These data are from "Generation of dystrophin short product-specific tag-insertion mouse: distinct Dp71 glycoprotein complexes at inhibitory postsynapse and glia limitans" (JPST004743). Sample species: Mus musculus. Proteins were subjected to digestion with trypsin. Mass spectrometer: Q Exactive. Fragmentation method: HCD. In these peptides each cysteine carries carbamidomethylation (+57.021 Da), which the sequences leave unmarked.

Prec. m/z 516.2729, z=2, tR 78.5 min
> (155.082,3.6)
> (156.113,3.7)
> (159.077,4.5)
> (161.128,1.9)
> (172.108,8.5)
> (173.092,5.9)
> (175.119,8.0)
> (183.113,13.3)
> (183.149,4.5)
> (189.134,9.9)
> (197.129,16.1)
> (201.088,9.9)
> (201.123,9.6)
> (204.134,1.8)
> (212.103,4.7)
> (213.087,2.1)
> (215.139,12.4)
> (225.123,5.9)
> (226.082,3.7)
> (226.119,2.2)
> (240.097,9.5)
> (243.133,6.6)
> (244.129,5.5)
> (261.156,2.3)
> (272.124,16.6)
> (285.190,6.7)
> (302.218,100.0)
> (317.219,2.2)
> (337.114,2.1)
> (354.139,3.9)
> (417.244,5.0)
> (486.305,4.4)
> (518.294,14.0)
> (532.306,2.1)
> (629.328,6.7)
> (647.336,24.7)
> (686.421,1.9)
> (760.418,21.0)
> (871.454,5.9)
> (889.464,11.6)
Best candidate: AAELETDIR[+14.0157], 0.90
Modifications: methylation on R9
Chemical formula: C43H74N12O17
Share of listed intensity explained: 72%
Cleavages seen: 7 of 8
Source protein: Pre-mRNA-processing factor 6 (Prpf6, Q91YR7)
Location: 379-387
Residues whose order the peaks leave open: none
Fragment matches: 172.108 = y1-NH3; 173.092 = internal-AE-CO; 189.134 = y1; 201.088 = internal-AE; 215.139 = internal-EL-CO; 225.123 = internal-EL-H2O; 243.133 = internal-EL; 244.129 = a3; 272.124 = b3; 285.190 = y2-NH3; 302.218 = y2; 417.244 = y3; 518.294 = y4; 629.328 = y5-H2O; 647.336 = y5; 760.418 = y6; 871.454 = y7-H2O; 889.464 = y7